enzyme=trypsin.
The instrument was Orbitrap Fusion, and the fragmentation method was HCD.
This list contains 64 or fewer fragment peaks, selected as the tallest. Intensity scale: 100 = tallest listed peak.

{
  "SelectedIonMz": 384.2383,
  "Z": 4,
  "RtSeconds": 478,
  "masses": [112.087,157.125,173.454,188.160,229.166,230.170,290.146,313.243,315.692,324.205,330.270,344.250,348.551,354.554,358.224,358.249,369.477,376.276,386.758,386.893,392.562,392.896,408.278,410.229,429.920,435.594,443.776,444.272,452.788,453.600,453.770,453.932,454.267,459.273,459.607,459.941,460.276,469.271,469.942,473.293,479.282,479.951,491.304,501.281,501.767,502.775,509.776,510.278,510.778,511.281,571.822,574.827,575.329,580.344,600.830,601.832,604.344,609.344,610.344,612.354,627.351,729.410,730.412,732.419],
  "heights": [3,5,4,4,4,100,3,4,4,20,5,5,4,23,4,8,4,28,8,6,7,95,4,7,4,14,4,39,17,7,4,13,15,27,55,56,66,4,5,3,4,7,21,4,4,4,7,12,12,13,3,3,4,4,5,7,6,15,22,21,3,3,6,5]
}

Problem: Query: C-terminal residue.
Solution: Residue: lysine (K).

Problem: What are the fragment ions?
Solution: {"imm R-NH3": 112.087, "tag ion": 230.170, "y3-NH3^2+": 315.692, "y3^2+": 324.205, "b5^3+": 348.551, "b2^2+": 358.249, "y1": 376.276, "b3^2+": 386.758, "b6^3+": 386.893, "y5^2+": 410.229, "b4^2+": 444.272, "y2-H2O": 473.293, "y2": 491.304, "y6-NH3^2+": 580.344}

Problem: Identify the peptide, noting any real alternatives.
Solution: [TMT6plex]-QK[TMT6plex]GDRDK[TMT6plex] 99%

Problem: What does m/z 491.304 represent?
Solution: m/z 491.304 is identified as y2, representing the last 2 residues (DK), charge 1+.

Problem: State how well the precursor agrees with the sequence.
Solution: Taking 384.2384 as the calculated m/z, the error equals -0.2 ppm.